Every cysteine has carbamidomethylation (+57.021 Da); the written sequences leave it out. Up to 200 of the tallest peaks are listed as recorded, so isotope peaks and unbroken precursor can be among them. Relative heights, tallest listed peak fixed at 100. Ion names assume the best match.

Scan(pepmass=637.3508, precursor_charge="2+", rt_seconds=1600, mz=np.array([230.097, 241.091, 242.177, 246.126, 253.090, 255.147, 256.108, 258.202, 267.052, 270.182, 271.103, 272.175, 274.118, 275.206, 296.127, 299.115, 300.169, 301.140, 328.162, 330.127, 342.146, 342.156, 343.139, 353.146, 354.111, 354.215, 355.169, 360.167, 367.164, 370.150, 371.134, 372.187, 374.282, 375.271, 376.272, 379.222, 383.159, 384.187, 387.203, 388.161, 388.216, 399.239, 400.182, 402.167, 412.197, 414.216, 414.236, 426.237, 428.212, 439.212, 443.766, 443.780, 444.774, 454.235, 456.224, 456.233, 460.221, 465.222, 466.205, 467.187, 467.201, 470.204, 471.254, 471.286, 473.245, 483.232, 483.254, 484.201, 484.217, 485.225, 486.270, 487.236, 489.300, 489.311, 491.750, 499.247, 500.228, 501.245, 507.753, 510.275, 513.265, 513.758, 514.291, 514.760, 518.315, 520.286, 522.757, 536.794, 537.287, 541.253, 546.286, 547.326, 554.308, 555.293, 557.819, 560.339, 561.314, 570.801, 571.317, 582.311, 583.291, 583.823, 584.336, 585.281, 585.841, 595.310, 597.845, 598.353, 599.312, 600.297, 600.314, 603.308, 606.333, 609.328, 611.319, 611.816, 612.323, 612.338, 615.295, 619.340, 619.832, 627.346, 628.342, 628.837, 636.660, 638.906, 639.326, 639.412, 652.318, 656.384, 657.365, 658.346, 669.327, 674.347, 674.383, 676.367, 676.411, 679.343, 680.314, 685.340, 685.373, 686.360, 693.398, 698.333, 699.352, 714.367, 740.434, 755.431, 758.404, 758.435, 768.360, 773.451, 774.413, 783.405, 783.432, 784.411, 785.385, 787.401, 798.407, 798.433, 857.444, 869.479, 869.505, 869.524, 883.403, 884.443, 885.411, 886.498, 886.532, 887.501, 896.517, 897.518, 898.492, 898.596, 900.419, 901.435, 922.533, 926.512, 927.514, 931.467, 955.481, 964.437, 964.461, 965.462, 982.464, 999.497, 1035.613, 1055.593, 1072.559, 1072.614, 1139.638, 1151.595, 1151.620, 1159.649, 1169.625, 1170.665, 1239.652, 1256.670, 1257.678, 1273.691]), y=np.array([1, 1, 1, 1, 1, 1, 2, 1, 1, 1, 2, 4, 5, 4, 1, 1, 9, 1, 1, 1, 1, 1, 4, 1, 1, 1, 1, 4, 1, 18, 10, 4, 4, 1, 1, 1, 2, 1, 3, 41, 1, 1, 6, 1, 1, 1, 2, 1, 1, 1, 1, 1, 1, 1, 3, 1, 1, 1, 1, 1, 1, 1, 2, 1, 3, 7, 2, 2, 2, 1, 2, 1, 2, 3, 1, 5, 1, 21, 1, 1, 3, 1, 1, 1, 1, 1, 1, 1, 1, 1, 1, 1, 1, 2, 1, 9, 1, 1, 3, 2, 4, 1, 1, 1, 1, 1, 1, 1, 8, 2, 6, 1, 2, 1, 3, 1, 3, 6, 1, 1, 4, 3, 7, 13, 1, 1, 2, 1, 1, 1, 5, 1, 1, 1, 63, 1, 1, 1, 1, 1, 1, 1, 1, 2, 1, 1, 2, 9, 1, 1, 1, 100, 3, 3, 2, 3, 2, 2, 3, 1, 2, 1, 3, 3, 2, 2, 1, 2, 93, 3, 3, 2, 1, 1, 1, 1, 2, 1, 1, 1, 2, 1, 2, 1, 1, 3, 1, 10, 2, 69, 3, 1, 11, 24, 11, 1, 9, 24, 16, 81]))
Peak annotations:
m/z 246.126: int. SW-CO
m/z 256.108: int. SW-H2O
m/z 272.175: int. WL-CO
m/z 274.118: int. SW
m/z 275.206: y2
m/z 300.169: int. WL
m/z 360.167: a3
m/z 370.150: b3-H2O
m/z 371.134: b3-NH3
m/z 374.282: y3
m/z 387.203: int. SWL
m/z 388.161: b3
m/z 399.239: int. WLV
m/z 400.182: int. VNAD
m/z 414.236: int. ADVK
m/z 443.766: y8^2
m/z 471.286: y4-H2O
m/z 483.232: b4-H2O
m/z 484.217: b4-NH3
m/z 485.225: b4-NH3 iso1
m/z 486.270: int. SWLV
m/z 489.300: y4
m/z 501.245: b4
m/z 555.293: b10-H2O^2
m/z 560.339: y5
m/z 571.317: y10-H2O^2
m/z 582.311: b5-H2O
m/z 583.291: b5-NH3
m/z 628.342: parent-H2O^2
m/z 628.837: parent-NH3^2
m/z 656.384: y6-H2O
m/z 657.365: y6-NH3
m/z 674.383: y6
m/z 686.360: a6
m/z 714.367: b6
m/z 755.431: y7-H2O
m/z 768.360: b7-NH3
m/z 773.451: y7
m/z 785.385: b7
m/z 869.505: y8-NH3
m/z 883.403: b8-NH3
m/z 886.532: y8
m/z 900.419: b8
m/z 982.464: b9-NH3
m/z 999.497: b9
m/z 1055.593: y9-NH3
m/z 1072.614: y9
m/z 1159.649: y10
m/z 1273.691: parent
Proposed peptides:
* NSWLVNADVKK: very high, 99%
Modifications: none; Elemental formula: C57H92N16O17; Calculated monoisotopic mass: 1272.6826 Da; Mass error: +3.5 ppm; Matched intensity: 69%; Bonds covered: 9 of 10; From protein: OmpW family outer membrane cation channel (ompW, A0A0H3C811); Species: Caulobacter vibrioides; Order not fixed by the main ion series: none

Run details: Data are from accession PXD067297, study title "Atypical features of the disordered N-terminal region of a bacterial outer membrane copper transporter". The origin of the sample is Caulobacter vibrioides NA1000. The sample: strain: NA1000; medium: PYE. Enzyme: trypsin. The instrument used was timsTOF Pro.